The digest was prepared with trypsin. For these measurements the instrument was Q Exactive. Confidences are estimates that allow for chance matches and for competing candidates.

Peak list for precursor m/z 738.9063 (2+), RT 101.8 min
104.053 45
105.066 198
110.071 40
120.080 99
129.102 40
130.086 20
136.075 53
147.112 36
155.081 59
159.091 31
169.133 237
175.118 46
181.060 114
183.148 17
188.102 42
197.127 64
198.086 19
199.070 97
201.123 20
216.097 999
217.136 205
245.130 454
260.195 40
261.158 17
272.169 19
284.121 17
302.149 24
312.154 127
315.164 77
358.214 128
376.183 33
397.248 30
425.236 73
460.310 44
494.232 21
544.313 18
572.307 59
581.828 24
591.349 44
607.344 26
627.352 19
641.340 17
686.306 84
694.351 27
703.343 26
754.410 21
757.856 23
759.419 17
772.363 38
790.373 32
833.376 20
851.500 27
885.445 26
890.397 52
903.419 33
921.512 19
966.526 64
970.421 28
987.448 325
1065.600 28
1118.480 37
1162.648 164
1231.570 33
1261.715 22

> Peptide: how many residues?
13 residues.

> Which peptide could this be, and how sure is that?
  SQVPVDLFMSILK (prob. 99%)

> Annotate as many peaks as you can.
- imm. M, 104.053
- imm. F, 120.080
- y1-H2O, 129.102
- y1-NH3, 130.086
- y1, 147.112
- a2, 188.102
- b2-H2O, 198.086
- b2-NH3, 199.070
- b2, 216.097
- y2, 260.195
- int PVD, 312.154
- b3, 315.164
- int DLF, 376.183
- int PVDL, 425.236
- y4, 460.310
- int PVDLF, 572.307
- y10^2, 581.828
- y5, 591.349
- int PVDLFM, 703.343
- y7, 851.500
- y8, 966.526
- y9, 1065.600
- y10, 1162.648
- y11, 1261.715

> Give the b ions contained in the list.
b2 and b3.

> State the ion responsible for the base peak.
The ion b2 accounts for m/z 216.097: the first 2 residues (SQ), charge 1+.

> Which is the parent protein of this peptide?
3-hydroxyacid dehydrogenase (NITMOv2_4821, A0A0K2GK06), residues 192 to 204.